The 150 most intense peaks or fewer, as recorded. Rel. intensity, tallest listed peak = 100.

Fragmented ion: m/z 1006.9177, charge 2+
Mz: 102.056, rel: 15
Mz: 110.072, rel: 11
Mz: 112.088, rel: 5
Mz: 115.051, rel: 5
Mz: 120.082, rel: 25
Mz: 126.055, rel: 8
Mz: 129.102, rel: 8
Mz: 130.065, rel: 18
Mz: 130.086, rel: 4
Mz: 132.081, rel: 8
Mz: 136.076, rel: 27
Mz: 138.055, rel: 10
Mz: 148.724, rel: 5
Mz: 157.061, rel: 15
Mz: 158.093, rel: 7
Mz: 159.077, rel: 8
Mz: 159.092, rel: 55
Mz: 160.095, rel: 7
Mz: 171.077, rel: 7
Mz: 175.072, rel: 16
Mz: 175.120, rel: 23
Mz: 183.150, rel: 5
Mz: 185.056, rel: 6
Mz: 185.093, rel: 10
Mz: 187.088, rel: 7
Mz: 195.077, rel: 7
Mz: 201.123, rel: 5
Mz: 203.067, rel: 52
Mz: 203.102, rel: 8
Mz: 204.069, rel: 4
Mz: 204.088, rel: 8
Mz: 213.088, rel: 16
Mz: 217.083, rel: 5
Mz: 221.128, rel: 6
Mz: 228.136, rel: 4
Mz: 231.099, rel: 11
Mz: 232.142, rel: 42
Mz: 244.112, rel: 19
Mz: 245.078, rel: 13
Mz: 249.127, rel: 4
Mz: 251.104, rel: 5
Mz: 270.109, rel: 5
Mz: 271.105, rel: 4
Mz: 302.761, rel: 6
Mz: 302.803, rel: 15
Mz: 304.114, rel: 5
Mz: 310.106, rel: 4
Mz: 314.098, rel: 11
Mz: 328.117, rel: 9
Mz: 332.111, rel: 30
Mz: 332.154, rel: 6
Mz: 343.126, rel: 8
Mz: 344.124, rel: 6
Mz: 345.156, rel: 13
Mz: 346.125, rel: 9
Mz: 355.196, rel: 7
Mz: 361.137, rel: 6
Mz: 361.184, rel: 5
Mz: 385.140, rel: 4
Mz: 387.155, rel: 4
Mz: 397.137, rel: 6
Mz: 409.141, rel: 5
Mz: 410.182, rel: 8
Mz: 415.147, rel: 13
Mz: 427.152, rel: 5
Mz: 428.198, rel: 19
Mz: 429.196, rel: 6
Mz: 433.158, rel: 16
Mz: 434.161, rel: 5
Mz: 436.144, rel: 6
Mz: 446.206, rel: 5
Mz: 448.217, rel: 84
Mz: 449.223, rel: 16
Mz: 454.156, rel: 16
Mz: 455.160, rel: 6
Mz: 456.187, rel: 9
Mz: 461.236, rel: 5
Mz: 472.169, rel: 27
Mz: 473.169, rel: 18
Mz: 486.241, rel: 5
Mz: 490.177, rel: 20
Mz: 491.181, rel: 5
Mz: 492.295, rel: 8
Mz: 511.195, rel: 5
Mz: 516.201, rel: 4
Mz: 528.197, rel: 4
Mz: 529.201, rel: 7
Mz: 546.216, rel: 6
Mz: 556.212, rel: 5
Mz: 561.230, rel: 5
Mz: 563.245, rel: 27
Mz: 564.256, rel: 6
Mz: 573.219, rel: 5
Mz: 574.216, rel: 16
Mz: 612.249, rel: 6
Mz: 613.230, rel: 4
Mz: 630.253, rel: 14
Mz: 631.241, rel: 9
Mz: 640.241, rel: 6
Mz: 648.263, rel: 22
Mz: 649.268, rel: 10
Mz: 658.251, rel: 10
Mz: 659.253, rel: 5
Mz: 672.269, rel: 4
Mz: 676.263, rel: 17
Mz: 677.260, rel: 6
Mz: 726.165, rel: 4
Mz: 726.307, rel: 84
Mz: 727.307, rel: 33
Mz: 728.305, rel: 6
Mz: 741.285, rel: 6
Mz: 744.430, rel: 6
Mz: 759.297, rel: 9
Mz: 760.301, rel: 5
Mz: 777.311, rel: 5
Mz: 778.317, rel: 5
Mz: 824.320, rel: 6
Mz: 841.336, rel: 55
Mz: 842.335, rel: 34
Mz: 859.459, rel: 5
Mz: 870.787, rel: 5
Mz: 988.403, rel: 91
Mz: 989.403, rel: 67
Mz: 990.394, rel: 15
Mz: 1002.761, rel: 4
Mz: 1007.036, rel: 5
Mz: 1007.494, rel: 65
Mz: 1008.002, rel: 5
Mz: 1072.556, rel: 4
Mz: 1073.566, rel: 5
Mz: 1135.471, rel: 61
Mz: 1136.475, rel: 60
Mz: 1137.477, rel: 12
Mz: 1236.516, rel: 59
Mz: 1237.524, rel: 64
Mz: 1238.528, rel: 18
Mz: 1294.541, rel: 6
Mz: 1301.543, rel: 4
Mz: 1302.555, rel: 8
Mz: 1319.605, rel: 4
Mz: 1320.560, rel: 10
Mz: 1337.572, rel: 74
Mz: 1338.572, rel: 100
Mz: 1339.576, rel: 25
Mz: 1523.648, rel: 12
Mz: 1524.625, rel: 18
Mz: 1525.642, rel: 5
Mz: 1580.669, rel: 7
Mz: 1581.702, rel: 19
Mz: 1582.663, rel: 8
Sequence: SDETGWTTFFDYDSEGR - high
Modifications: none; Formula: C88H117N21O34; Precursor mass error: +6.8 ppm; Observed mass: 2011.821 Da; Residues whose order the peaks leave open: S1-D2
Explained peaks: 102.056 -> imm E | 112.088 -> imm R-NH3 | 120.082 -> imm F | 136.076 -> imm Y | 158.093 -> y1-NH3 | 159.077 -> internal TG | 159.092 -> imm W | 160.095 -> imm W 13C | 175.072 -> a2 | 175.120 -> y1 | 185.056 -> b2-H2O | 185.093 -> internal TT-H2O | 203.067 -> b2 | 203.102 -> internal TT | 204.069 -> b2 13C | 213.088 -> internal ET-H2O | 217.083 -> internal SE | 221.128 -> internal TF-CO | 231.099 -> internal ET | 232.142 -> y2 | 245.078 -> internal DE | 249.127 -> internal TF | 304.114 -> a3 | 314.098 -> b3-H2O | 328.117 -> internal DET-H2O | 332.111 -> b3 | 345.156 -> internal TGW | 346.125 -> internal DET | 361.184 -> y3 | 415.147 -> b4-H2O | 433.158 -> b4 | 434.161 -> b4 13C | 446.206 -> internal TGWT | 448.217 -> y4 | 449.223 -> y4 13C | 472.169 -> b5-H2O | 473.169 -> b5-H2O 13C | 490.177 -> b5 | 491.181 -> b5 13C | 546.216 -> y5-NH3 | 563.245 -> y5 | 648.263 -> a6 | 649.268 -> a6 13C | 658.251 -> b6-H2O | 659.253 -> b6-H2O 13C | 676.263 -> b6 | 677.260 -> b6 13C | 726.307 -> y6 | 727.307 -> y6 13C | 728.305 -> y6 13C2 | 759.297 -> b7-H2O | 760.301 -> b7-H2O 13C | 777.311 -> b7 | 778.317 -> b7 13C | 841.336 -> y7 | 842.335 -> y7 13C | 988.403 -> y8 | 989.403 -> y8 13C | 1135.471 -> y9 | 1136.475 -> y9 13C | 1137.477 -> y9 13C2 | 1236.516 -> y10 | 1237.524 -> y10 13C | 1238.528 -> y10 13C2 | 1337.572 -> y11 | 1338.572 -> y11 13C | 1339.576 -> y11 13C2 | 1523.648 -> y12 | 1580.669 -> y13

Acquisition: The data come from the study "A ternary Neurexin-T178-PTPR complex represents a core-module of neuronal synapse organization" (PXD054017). Species listed for the study: Mus musculus and Rattus norvegicus. Digestion was done with trypsin. Fragmentation was carried out by HCD.